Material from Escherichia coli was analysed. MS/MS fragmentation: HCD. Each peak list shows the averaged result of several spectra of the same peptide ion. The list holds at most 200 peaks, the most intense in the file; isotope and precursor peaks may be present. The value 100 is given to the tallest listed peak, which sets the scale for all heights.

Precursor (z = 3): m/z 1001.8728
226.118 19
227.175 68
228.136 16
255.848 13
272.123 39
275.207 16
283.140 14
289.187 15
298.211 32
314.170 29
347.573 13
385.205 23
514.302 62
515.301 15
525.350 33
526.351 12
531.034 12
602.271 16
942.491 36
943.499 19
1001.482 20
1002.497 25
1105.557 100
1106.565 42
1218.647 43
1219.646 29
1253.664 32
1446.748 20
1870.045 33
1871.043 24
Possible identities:
- LLAEAGYTADKPLTIN(deam)LLYNTSDLHKK, probability 0.90
Matched intensity: 66%
Protein: Periplasmic oligopeptide-binding protein OppA (oppA, P23843)
Assignments:
- 1105.557: y9
- 227.175: b2
- 1218.647: y10
- 1106.565: y9 isotope
- 272.123: int AEA
- 942.491: y8
- 525.350: y4
- 1253.664: y22++
- 298.211: b3
- 314.170: int LAE
- 1219.646: y10 isotope
- 385.205: int LAEA
- 1446.748: y12
- 943.499: y8 isotope
- 275.207: y2
- 526.351: y4 isotope